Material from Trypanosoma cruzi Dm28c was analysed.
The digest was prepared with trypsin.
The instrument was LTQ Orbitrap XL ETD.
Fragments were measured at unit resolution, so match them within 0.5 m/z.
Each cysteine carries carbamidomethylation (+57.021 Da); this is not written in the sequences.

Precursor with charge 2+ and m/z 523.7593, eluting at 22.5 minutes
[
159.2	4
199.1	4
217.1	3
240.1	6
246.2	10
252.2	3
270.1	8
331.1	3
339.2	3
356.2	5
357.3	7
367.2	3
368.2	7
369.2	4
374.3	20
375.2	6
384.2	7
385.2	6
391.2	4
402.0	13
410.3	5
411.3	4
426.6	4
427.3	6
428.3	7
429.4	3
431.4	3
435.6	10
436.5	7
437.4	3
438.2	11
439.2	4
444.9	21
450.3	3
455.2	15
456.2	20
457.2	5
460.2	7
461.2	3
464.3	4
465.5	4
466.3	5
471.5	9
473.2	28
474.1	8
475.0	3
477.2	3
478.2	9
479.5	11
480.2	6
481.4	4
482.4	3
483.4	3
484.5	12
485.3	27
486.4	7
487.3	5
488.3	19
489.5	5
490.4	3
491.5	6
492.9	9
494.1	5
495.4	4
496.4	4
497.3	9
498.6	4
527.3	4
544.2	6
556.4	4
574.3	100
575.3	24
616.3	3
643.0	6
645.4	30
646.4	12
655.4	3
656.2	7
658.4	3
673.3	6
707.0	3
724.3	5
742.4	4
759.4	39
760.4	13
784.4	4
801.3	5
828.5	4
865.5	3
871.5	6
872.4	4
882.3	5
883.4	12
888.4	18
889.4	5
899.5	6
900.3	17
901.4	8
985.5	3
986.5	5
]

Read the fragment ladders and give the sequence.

Charge 2+ and m/z 523.7593 put the neutral mass of the precursor at 1045.504 Da.

y-ion ladder, read starting at the C-terminus, from H2O plus a proton (19.018):
y2 246.2: +227.2 = a mass that would fit A + R, or K/Q + V, or L/I + N
y3 374.3: +128.1 = K/Q
y5 574.3: +200.0 = a mass that would fit A + E, or L/I + S, or T + V
y6 645.4: +71.1 = A
y7 759.4: +114.0 = N
y8 888.4: +129.0 = E
End of the y ladder to MH+: 158.1 = a mass that would fit A + S, or G + T

Series: b; read from: N-terminus; start: a proton (1.007):
b? 402.0: +401.0 = an unresolved gap
b? 473.2: +71.2 = A
b? 544.2: +71.0 = A
b? 673.3: +129.1 = E
b? 801.3: +128.0 = K/Q
b? 900.3: +99.0 = V
MH+ minus water minus the last b ion: 128.2 = K/Q

These steps get as far as [gap 158.1]ENAAE(K/Q)V(K/Q), leaving the gaps open.

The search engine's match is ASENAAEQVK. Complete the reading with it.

The gap of 158.1 is AS, calculated 158.069.
Calculated mass 1045.504 Da; observed 1045.504 Da.

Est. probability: 99%
Assigned peaks:
ion	m/z
y2	246.2
b3-H2O	270.1
y3-H2O	356.2
y3	374.3
y3 iso1	375.2
b4-H2O	384.2
b4	402.0
y8++	444.9
b5-H2O	455.2
b5-NH3	456.2
b5-NH3 iso1	457.2
b5	473.2
b5 iso1	474.1
y4-H2O	485.3
y4-H2O iso1	486.4
y9++	488.3
b6-NH3	527.3
b6	544.2
y5-H2O	556.4
y5	574.3
y5 iso1	575.3
y6	645.4
y6 iso1	646.4
b7-NH3	656.2
b7	673.3
y7-NH3	742.4
y7	759.4
y7 iso1	760.4
b8-NH3	784.4
b8	801.3
b9-NH3	883.4
y8	888.4
y8 iso1	889.4
b9	900.3
b9 iso1	901.4